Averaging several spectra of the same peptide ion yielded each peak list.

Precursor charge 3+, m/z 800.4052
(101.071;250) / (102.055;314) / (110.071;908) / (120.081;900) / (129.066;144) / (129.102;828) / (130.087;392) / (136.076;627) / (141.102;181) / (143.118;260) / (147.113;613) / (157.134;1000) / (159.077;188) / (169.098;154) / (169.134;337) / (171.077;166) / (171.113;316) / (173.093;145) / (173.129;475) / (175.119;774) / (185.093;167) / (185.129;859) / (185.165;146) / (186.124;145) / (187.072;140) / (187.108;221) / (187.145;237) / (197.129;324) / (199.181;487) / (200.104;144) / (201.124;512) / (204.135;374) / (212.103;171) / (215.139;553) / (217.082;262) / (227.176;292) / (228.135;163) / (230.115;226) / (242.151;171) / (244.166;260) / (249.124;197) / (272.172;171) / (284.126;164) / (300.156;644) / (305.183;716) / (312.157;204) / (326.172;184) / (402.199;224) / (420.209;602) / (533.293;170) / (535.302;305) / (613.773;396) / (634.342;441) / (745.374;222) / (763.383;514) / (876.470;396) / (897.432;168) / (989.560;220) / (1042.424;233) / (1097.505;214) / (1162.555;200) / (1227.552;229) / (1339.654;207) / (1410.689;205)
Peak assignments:
- y1+, 147.11
- y2+, 204.14
- y3+, 305.18
- y4+, 420.21
- y5+, 533.29
- y6+, 634.34
- y7+, 763.38
- y8+, 876.47
- y9+, 989.56
- b2+, 185.13
- b3+, 300.16
- b10+, 1097.51
- b11++, 613.77
- y1-H2O+, 129.10
- y1-NH3+, 130.09
- y2-H2O+, 186.12
- y2-NH3+, 187.11
- y4-H2O+, 402.20
- y7-H2O+, 745.37
- b11-CH4SO+, 1162.56
- a2+, 157.13
- int(TG), 159.08
- int(AD), 187.07
- int(TL-CO), 187.15
- int(TL-H2O), 197.13
- int(LL-CO), 199.18
- int(TL), 215.14
- int(DT), 217.08
- int(LL), 227.18
- immonium E, 102.06
- immonium H, 110.07
Best match: LADLM[Oxidation]EAHAEELALLETLDTGK
Confidence: high, 99%
Modifications: oxidation on M5 | Monoisotopic mass: 2398.1938 Da | Cleavages seen: 13 of 21

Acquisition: Material from Escherichia coli was analysed. The technique used to fragment the peptides was HCD.